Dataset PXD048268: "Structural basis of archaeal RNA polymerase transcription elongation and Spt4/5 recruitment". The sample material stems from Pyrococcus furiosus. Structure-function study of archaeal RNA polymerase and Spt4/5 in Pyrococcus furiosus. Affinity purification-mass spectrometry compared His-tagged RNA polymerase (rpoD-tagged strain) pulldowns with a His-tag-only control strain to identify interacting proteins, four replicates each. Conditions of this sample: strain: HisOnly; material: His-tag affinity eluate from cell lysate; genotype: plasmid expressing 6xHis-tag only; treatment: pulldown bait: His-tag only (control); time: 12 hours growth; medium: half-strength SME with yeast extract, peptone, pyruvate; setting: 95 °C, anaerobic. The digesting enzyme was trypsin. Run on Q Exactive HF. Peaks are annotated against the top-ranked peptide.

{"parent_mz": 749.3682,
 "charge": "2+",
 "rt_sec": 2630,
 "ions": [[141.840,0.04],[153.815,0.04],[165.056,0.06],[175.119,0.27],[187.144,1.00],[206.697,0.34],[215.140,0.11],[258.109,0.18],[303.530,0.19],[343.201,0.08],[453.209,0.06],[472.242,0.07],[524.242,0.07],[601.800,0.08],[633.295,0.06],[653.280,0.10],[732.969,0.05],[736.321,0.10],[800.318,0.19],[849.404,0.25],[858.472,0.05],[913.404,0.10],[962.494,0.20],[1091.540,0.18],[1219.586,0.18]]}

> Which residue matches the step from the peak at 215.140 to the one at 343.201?
The observed gap, 128.061, agrees with the residue mass of glutamine (Q), 128.059.

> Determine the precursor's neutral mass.
1496.722 Da, where the mass equals 2 times (m/z − 1.00728).

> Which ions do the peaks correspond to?
175.119 (y1 +R) | 453.209 (y3 +YD) | 524.242 (y4 +A) | 653.280 (y5 +E) | 800.318 (y6 +M(ox)) | 913.404 (y7 +L) | 215.140 (b2 +TI) | 343.201 (b3 +Q) | 472.242 (b4 +E) | 736.321 (y6-CH4SO) | 849.404 (y7-CH4SO) | 962.494 (y8-CH4SO) | 1091.540 (y9-CH4SO) | 633.295 (y10-H2O++) | 187.144 (a2) | 258.109 (int(QE))

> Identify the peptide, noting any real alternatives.
  TIQELLM(ox)EAYDR 99%

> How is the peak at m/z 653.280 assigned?
The peak at m/z 653.280 is assigned to y5, which represents the last 5 residues (EAYDR), charge 1+.

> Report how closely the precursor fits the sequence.
The calculated m/z comes out at 749.3663, for an error of +2.5 ppm.

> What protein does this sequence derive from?
Probable Brix domain-containing ribosomal biogenesis protein (PF2010, Q8TZI2), residues 37 to 48.

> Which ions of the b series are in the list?
b2, b3 and b4.